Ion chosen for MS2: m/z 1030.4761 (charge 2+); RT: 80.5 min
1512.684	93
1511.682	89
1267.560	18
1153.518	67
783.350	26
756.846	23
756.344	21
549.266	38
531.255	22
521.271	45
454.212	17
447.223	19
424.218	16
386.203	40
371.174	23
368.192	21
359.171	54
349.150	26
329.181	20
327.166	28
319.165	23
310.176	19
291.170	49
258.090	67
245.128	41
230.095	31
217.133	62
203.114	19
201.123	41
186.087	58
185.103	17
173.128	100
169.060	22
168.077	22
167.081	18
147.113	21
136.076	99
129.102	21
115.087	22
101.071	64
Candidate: SLQGYPFNPC[Carbamidomethyl]LTEENYK, 99%
Modifications: carbamidomethylation on C10
Elemental formula: C92H134N22O30S
Theoretical neutral mass: 2058.9357 Da
Precursor mass error: +0.9 ppm
Source protein: arginine kinase (Bm4166, A0A0H5S497)
Protein's organism: Brugia malayi
Observed mass: 2058.938 Da
Ions assigned: 101.071 (Q immonium); 129.102 (y1-H2O); 136.076 (Y immonium); 147.113 (y1); 173.128 (a2); 186.087 (internal-QG); 201.123 (b2); 217.133 (internal-PF-CO); 230.095 (internal-PC[Carbamidomethyl]-CO); 245.128 (internal-PF); 258.090 (internal-PC[Carbamidomethyl]); 310.176 (y2); 329.181 (b3); 349.150 (internal-QGY); 359.171 (internal-PFN); 368.192 (b4-H2O); 371.174 (internal-PC[Carbamidomethyl]L); 386.203 (b4); 424.218 (y3); 521.271 (a5); 531.255 (b5-H2O); 549.266 (b5); 756.344 (y12^2); 756.846 (y12^2 M+1); 783.350 (y6); 1153.518 (y9); 1267.560 (y10); 1511.682 (y12); 1512.684 (y12 M+1)

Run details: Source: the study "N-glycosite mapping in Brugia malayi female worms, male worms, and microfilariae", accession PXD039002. Organism of origin: Brugia malayi. The sample: material: microfilariae; time: microfilariae; treatment: PNGase F deglycosylation in 18O water; extract: total tryptic peptides (no enrichment). enzyme=trypsin. Spectra from Q Exactive, fragmentation method HCD.